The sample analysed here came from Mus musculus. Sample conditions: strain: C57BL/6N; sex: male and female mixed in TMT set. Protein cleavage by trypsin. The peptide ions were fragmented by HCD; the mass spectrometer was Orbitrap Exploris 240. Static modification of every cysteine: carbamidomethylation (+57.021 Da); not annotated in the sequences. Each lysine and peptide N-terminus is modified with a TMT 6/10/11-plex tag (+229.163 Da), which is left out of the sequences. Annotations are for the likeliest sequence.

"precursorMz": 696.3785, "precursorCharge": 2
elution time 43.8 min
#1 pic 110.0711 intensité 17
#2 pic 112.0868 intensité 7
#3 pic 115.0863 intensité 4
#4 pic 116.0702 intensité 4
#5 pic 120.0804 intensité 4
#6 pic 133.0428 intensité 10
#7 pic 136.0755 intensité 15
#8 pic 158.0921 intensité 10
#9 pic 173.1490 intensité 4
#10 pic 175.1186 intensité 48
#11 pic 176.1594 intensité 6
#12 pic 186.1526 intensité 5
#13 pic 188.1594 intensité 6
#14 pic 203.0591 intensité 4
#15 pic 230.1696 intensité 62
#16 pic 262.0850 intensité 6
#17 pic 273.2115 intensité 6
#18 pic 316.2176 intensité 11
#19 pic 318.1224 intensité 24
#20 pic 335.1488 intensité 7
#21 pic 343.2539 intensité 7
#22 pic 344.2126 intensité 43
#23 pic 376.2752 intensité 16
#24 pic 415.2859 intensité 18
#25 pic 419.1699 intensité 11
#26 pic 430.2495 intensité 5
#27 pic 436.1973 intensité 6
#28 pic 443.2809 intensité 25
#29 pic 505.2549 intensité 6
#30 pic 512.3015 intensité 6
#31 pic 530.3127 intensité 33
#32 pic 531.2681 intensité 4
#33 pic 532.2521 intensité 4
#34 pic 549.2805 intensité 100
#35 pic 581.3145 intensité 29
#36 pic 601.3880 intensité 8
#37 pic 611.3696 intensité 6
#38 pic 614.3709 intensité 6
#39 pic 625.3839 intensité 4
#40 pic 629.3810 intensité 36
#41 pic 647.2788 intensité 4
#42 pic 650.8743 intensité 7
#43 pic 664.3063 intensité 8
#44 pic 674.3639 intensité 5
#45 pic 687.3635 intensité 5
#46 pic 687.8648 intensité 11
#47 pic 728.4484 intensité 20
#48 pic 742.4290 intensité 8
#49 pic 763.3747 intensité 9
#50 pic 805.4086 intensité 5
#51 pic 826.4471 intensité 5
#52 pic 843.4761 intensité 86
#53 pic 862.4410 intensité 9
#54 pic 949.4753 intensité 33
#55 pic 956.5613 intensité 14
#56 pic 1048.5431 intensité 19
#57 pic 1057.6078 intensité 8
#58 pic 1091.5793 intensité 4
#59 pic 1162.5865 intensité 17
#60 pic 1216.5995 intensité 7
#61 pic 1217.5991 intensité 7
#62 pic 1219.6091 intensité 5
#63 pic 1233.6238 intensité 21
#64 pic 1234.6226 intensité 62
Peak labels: 549.2805 is y4; 843.4761 is b6; 230.1696 is tag ion; 175.1186 is y1; 344.2126 is b1; 629.3810 is b4; 530.3127 is b3; 949.4753 is y8; 443.2809 is b2; 318.1224 is y2-17; 728.4484 is b5; 1048.5431 is y9; 415.2859 is a2; 956.5613 is b7; 687.8648 is prec-17^2; 316.2176 is a1; 419.1699 is y3-17; 158.0921 is y1-17; 133.0428 is Imm-C(cam); 862.4410 is y7; 763.3747 is y6; 664.3063 is y5; 1057.6078 is b8; 601.3880 is a4; 335.1488 is y2; 112.0868 is Imm-R-17; 262.0850 is int(TC); 436.1973 is y3; 512.3015 is b3-18; 611.3696 is b4-18; 826.4471 is b6-17; 532.2521 is y4-17; 647.2788 is y5-17; 531.2681 is y4-18
Ranking:
  NVSVVDLTCR, 0.99
PTMs: only the fixed ones; Molecular formula: C55[13C]4H103N16[15N]O19S; Theoretical neutral mass: 1390.7441 Da; Precursor error: -1.2 ppm; Explained intensity: 70%; Bond coverage: 9 of 9; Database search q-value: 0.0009; Observed mass: 1390.742 Da; Specificity: one end was not made by the enzyme; Order taken from the database: none